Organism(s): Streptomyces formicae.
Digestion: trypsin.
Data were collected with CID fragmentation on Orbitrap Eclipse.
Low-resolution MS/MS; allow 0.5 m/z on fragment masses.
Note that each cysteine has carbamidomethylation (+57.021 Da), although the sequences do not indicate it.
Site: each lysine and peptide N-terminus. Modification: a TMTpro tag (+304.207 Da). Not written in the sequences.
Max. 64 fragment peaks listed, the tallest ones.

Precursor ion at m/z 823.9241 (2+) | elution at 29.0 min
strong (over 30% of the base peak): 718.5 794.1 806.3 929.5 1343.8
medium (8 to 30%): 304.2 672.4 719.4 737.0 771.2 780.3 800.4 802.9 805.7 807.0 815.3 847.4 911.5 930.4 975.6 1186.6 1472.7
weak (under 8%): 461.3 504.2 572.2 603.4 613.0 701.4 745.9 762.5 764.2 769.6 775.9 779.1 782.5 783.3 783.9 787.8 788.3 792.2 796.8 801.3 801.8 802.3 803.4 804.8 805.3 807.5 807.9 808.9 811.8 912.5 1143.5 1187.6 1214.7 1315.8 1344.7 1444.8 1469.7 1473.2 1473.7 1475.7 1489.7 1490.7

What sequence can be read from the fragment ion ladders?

The 2+ precursor at m/z 823.9241 corresponds to a neutral mass of 1645.834 Da.

y series, read from the C-terminus, starting from water plus a proton (19.018):
y2 304.2: +285.2 = perhaps E + R, or V + W (order unknown)
y4 504.2: +200.0 = perhaps A + E, or L/I + S, or T + V (order unknown)
y6 672.4: +168.2 = perhaps A + P (order unknown)
y7 800.4: +128.0 = Q
y8 929.5: +129.1 = E
y? 1186.6: +257.1 = perhaps A + W, or C(+57.02) + P, or E + Q, or R + T (order unknown)
Step from the last y ion to MH+: 460.2 = R with the terminal +304.21

b ladder (N-terminus first), start = proton (1.007):
b1 461.3: +460.3 = R with the terminal +304.21
b3 603.4: +142.1 = maybe A + A
b4 718.5: +115.1 = D
b5 847.4: +128.9 = E
b6 975.6: +128.2 = Q
b8 1143.5: +167.9 = perhaps A + P (order unknown)
b9 1214.7: +71.2 = A
b10 1343.8: +129.1 = E
b11 1472.7: +128.9 = E
The last b ion falls 156.1 short of MH+ minus water, which corresponds to R

These singly charged ions give only part of the sequence: R[142.1]DEQ[167.9]AEER.

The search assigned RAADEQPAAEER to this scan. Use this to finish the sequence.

Gap 142.1 -> AA (142.074)
Gap 167.9 -> PA (168.090)
The whole peptide comes to 1645.834 Da, against 1645.834 measured.

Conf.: very high
Labelled peaks: y2 at 304.2; b1 at 461.3; y4 at 504.2; b3 at 603.4; y6 at 672.4; b4-NH3 at 701.4; b4 at 718.5; b4 isotope at 719.4; b11^2 at 737.0; y7-H2O at 782.5; y7 at 800.4; y7 isotope at 801.3; p-H2O^2 at 815.3; b5 at 847.4; y8-H2O at 911.5; y8 at 929.5; y8 isotope at 930.4; b6 at 975.6; b8 at 1143.5; y11 at 1186.6; y11 isotope at 1187.6; b9 at 1214.7; a10 at 1315.8; b10 at 1343.8; b10 isotope at 1344.7; a11 at 1444.8; b11 at 1472.7